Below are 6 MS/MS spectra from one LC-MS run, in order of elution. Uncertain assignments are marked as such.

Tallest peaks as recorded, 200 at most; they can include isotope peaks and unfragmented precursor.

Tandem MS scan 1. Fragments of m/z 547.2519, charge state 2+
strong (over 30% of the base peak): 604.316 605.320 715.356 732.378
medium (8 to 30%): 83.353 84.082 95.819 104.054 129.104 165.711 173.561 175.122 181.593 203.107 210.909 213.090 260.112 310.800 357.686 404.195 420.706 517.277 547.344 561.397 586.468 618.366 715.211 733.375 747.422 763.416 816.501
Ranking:
1. ETMQSLNDR - 70%
2. another sequence or form - 30%
Identified fragments: [(604.316, "y5+"), (605.320, "y5+ isotope"), (175.122, "y1+"), (404.195, "y3+"), (213.090, "b2-H2O+"), (104.054, "imm. M"), (517.277, "y4+"), (357.686, "y6-H2O++")]

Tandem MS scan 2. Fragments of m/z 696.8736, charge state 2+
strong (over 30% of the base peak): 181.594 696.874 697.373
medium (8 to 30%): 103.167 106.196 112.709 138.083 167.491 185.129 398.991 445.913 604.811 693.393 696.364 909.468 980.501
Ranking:
1. ALLDASETTSTRK - 90%
Modified residues: none
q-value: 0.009
Identified fragments: [(697.373, "precursor++ isotope"), (696.874, "precursor++"), (909.468, "y8+"), (980.501, "y9+"), (604.811, "y11++"), (693.393, "y6+"), (185.129, "b2+")]

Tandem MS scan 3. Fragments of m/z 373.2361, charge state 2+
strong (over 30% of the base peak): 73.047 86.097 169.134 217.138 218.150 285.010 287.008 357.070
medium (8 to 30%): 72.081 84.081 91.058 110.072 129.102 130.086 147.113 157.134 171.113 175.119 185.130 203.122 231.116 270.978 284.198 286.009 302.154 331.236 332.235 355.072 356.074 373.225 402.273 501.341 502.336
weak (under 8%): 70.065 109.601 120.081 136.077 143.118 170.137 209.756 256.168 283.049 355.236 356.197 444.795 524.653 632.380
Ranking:
1. LMVALAK - 95%
Modified residues: none
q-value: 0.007
Identified fragments: [(86.097, "imm. L/I"), (217.138, "a2+"), (218.150, "y2+"), (331.236, "y3+"), (147.113, "y1+"), (501.341, "y5+"), (302.154, "int(MVA)"), (129.102, "y1-H2O+"), (402.273, "y4+"), (284.198, "int(VAL)"), (84.081, "imm. K-NH3"), (130.086, "y1-NH3+"), (72.081, "imm. V"), (355.236, "int(VALA)"), (256.168, "int(ALA)"), (632.380, "y6+")]

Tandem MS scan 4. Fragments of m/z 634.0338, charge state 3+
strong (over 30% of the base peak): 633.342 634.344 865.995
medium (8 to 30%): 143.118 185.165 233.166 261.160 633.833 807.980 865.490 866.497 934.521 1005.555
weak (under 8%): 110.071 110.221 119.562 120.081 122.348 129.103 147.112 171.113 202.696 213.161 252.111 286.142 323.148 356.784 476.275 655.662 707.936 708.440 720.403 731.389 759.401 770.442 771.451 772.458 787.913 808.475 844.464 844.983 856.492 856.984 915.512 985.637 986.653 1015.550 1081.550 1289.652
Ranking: unassigned

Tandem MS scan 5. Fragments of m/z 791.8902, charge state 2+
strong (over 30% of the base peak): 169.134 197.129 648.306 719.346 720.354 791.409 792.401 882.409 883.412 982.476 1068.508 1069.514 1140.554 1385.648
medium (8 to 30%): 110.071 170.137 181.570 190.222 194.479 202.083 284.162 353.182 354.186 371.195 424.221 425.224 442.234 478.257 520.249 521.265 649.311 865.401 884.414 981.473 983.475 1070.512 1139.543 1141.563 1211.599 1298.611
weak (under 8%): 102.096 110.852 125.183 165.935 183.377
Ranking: unknown

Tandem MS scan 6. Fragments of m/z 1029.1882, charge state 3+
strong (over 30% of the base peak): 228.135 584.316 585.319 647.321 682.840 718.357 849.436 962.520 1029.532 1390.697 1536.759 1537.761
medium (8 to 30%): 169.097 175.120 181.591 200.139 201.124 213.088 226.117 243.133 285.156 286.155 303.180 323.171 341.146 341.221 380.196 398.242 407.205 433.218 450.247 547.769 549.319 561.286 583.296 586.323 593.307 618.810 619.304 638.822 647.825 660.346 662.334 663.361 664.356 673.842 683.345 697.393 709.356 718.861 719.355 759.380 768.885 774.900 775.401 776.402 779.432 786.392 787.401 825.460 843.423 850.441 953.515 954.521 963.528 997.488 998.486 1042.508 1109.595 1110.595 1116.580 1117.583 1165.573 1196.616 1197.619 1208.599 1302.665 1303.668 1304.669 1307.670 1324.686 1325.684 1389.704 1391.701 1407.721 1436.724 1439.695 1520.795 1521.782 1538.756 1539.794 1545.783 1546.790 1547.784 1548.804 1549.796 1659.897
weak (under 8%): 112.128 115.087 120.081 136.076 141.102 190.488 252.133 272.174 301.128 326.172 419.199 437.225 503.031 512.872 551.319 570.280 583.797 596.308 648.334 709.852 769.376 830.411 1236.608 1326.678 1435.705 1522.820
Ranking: no reliable match

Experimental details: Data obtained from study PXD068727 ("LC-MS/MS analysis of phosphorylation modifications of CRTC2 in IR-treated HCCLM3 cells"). Species sampled: Homo sapiens. Experimental condition: strain: HCCLM3; material: cells; treatment: ionizing irradiation; extract: CRTC2 pull-down, tryptic digest. Protease: trypsin. Instrument: Orbitrap Eclipse, HCD.